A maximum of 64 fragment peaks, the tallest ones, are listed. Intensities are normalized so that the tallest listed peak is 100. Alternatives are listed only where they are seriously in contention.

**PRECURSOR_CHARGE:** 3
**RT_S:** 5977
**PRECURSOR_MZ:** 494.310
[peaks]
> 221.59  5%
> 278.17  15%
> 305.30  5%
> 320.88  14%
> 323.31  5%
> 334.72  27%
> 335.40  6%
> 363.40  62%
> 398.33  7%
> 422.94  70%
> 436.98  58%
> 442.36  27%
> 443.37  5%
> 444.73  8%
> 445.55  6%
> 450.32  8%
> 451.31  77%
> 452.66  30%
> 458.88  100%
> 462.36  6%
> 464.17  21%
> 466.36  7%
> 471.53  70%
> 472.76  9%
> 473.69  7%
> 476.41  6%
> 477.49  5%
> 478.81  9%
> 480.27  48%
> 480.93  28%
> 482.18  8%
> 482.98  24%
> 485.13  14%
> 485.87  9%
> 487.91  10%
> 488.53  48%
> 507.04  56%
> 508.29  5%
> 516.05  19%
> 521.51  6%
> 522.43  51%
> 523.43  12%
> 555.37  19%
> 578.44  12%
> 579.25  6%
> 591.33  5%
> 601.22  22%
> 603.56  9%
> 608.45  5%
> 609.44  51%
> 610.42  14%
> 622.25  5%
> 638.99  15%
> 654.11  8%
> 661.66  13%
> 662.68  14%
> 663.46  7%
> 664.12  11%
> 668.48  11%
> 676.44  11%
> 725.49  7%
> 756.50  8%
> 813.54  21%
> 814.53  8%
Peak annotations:
  451.31 y1
  522.43 y2
  609.44 y3
  305.30 y3++
  756.50 y4
  813.54 y5
  464.17 y6++
  442.36 b1
  555.37 b2
  278.17 b2++
  668.48 b3
  334.72 b3++
  725.49 b4
  363.40 b4++
  436.98 b5++
  480.27 b6++
  516.05 b7++
  591.33 y3-H2O
  398.33 y5-H2O++
  471.53 b6-H2O++
  507.04 b7-H2O++
  488.53 p-H2O+++
  443.37 b1 13C
  523.43 y2 13C
  610.42 y3 13C
  814.53 y5 13C
Assignment: (+304.21)-HLLGFSAK(+304.21) - firm, 99%
Monoisotopic mass: 1479.9059 Da
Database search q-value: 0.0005
Protein: Cyclic AMP-dependent transcription factor ATF-6 alpha (ATF6, P18850)
Residues whose order the peaks leave open: none

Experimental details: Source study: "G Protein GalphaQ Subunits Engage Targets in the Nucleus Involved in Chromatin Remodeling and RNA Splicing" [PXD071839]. The specimen is from Homo sapiens. Sample details: strain: HEK293A; material: cells; extract: streptavidin pulldown of biotinylated proteins; multiplexed conditions: Galphaq(Q209L)-TurboID, Galphaq(wild type)-TurboID, TurboID-CaaX control. Proteins were digested with trypsin. How were the spectra acquired? On Orbitrap Fusion, using CID. Fragment m/z values are accurate only to about 0.5.